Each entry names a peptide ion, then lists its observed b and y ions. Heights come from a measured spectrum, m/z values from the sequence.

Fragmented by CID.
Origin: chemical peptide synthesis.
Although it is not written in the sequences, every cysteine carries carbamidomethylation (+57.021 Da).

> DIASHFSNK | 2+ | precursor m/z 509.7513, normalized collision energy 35
147.113 2 y1
229.118 34 b2
248.132 1 y4^2
261.156 5 y2
300.155 13 b3
316.661 15 y5^2
336.161 1 b6^2
348.188 16 y3
360.177 10 y6^2
387.187 12 b4
395.696 100 y7^2
436.698 1 b8^2
452.238 47 y8^2
495.256 38 y4
524.246 12 b5
632.315 39 y5
671.315 12 b6
719.347 48 y6
758.347 7 b7
790.384 83 y7
872.390 11 b8
903.468 1 y8

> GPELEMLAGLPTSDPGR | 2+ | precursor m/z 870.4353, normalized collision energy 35
284.124 1 b3
329.193 13 y3
397.208 1 b4
444.220 2 y4
450.233 1 y9^2
526.251 3 b5
531.252 2 y5
607.814 1 y12^2
632.300 2 y6
657.291 4 b6
672.335 1 y13^2
729.353 100 y7
770.375 16 b7
793.398 1 y15^2
841.412 41 b8
842.437 24 y8
898.434 12 b9
899.458 60 y9
970.495 25 y10
1011.518 69 b10
1083.579 7 y11
1108.571 1 b11
1209.618 3 b12
1214.620 7 y12
1296.650 3 b13
1343.662 2 y13
1411.677 15 b14
1456.746 1 y14
1508.730 1 b15
1565.752 1 b16
1585.789 1 y15

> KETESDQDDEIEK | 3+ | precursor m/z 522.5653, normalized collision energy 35
147.113 1 y1
180.100 1 b3^2
195.123 1 y3^2
258.145 11 b2
276.155 13 y2
288.137 1 b5^2
317.158 3 y5^2
345.651 21 b6^2
359.193 9 b3
374.672 15 y6^2
389.239 12 y3
409.680 69 b7^2
438.701 64 y7^2
467.193 54 b8^2
488.235 42 b4
496.214 12 y8^2
518.282 1 y4
524.707 1 b9^2
539.730 15 y9^2
575.267 23 b5
589.228 12 b10^2
604.252 5 y10^2
633.309 50 y5
645.770 22 b11^2
654.776 7 y11^2
690.294 45 b6
710.292 69 b12^2
719.297 1 y12^2
748.336 100 y6
818.353 7 b7
876.395 12 y7
933.380 2 b8
991.421 1 y8
1048.406 1 b9
1078.453 1 y9
1177.449 2 b10
1290.533 1 b11

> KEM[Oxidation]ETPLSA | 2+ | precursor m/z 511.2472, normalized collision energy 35
177.087 17 y2
258.145 1 b2
290.171 1 y3
318.139 1 b5^2
366.665 1 b6^2
387.224 36 y4
405.180 2 b3
423.207 4 b7^2
466.723 100 b8^2
488.271 6 y5
534.223 4 b4
617.314 3 y6
635.271 40 b5
732.323 1 b6
764.349 1 y7
845.407 51 b7
893.392 1 y8
932.439 3 b8

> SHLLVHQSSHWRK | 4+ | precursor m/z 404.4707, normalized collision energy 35
147.113 2 y1
152.111 2 y2^2
209.456 2 y4^3
225.098 38 b2
226.137 6 b4^2
245.150 4 y3^2
272.489 2 b7^3
303.214 9 y2
310.163 2 y7^3
313.680 7 y4^2
330.510 6 b9^3
338.182 10 b3
344.200 12 b6^2
355.849 23 y8^3
357.196 3 y5^2
388.872 13 y9^3
400.712 1 y6^2
408.230 1 b7^2
426.567 15 y10^3
438.223 1 b11^3
451.266 12 b4
464.741 100 y7^2
489.293 21 y3
490.257 15 b12^3
495.262 2 b9^2
509.948 8 y12^3
533.271 32 y8^2
550.335 22 b5
563.791 3 b10^2
582.805 24 y9^2
626.352 1 y4
639.347 3 y10^2
656.831 1 b11^2
687.394 2 b6
695.889 1 y11^2
713.384 1 y5
764.418 1 y12^2
800.416 2 y6
902.484 1 b8
928.475 1 y7
989.516 1 b9

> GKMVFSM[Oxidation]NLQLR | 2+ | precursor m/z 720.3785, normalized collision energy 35
288.203 8 y2
317.164 9 b3
399.188 4 b7^2
416.233 38 b4
416.262 38 y3
439.232 2 y7^2
456.209 1 b8^2
512.751 5 b9^2
512.766 5 y8^2
529.346 7 y4
562.300 2 y9^2
563.301 19 b5
576.781 2 b10^2
627.820 9 y10^2
633.323 3 b11^2
643.389 13 y5
650.333 6 b6
790.424 13 y6
797.368 4 b7
877.456 58 y7
911.411 4 b8
1024.495 100 b9
1024.524 100 y8
1123.593 38 y9
1152.554 8 b10
1254.633 18 y10
1265.638 10 b11

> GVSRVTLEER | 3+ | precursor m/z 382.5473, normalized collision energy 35
152.584 1 y2^2
157.097 7 b2
175.119 1 y1
200.619 1 b4^2
217.106 1 y3^2
244.129 1 b3
250.153 1 b5^2
273.648 4 y4^2
300.677 5 b6^2
304.162 3 y2
324.172 2 y5^2
357.219 4 b7^2
373.706 1 y6^2
400.230 1 b4
421.740 1 b8^2
433.204 9 y3
451.756 1 y7^2
486.261 3 b9^2
495.272 100 y8^2
499.299 1 b5
544.807 1 y9^2
546.288 6 y4
600.346 1 b6
647.336 1 y5
713.430 1 b7
746.404 1 y6

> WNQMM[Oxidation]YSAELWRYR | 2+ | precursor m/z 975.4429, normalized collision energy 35
338.182 1 y2
429.188 5 b3
494.283 2 y3
497.267 1 y7^2
560.229 4 b4
622.315 4 y9^2
680.363 6 y4
707.264 3 b5
761.352 2 y11^2
793.447 17 y5
806.855 1 b12^2
870.327 8 b6
882.403 5 y13^2
888.387 3 b13^2
922.489 2 y6
957.359 100 b7
993.526 2 y7
1028.396 1 b8
1080.558 2 y8
1157.439 2 b9
1243.622 2 y9
1270.523 1 b10
1390.657 1 y10
1521.698 1 y11

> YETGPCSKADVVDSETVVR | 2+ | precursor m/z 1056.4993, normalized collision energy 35
293.113 1 b2
373.256 2 y3
394.161 1 b3
451.182 1 b4
474.303 13 y4
502.275 1 y9^2
548.235 1 b5
555.232 1 b10^2
595.307 1 y11^2
603.346 2 y5
654.300 1 b12^2
659.354 2 y12^2
690.378 71 y6
708.266 2 b6
755.330 1 b14^2
782.885 1 y14^2
795.298 5 b7
805.405 27 y7
870.375 1 b16^2
904.473 28 y8
910.446 100 y17^2
919.909 1 b17^2
923.393 6 b8
969.443 1 b18^2
974.968 3 y18^2
994.430 8 b9
1003.542 37 y9
1109.457 18 b10
1118.569 31 y10
1189.606 55 y11
1208.525 10 b11
1307.594 9 b12
1317.701 16 y12
1404.733 19 y13
1422.621 30 b13
1509.653 1 b14
1564.764 2 y14
1638.695 3 b15
1661.816 3 y15
1718.838 2 y16
1739.743 1 b16
1819.885 1 y17
1838.811 1 b17
1937.880 3 b18

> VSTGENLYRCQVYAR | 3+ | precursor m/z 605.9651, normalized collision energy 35
175.119 1 y1
187.108 3 b2
205.113 1 y3^2
246.156 1 y2
288.155 1 b3
318.677 1 y5^2
345.177 1 b4
398.692 1 y6^2
409.219 13 y3
474.219 1 b5
476.743 7 y7^2
508.288 5 y4
510.759 2 b9^2
558.274 21 y8^2
588.262 11 b6
614.816 5 y9^2
636.346 2 y5
654.804 5 b11^2
671.838 15 y10^2
701.346 2 b7
704.338 9 b12^2
736.359 9 y11^2
764.870 32 y12^2
785.870 1 b13^2
796.377 4 y6
815.394 100 y13^2
821.388 5 b14^2
858.910 37 y14^2
864.410 13 b8
952.478 1 y7
1020.511 1 b9
1115.542 1 y8
1180.542 1 b10
1228.625 1 y9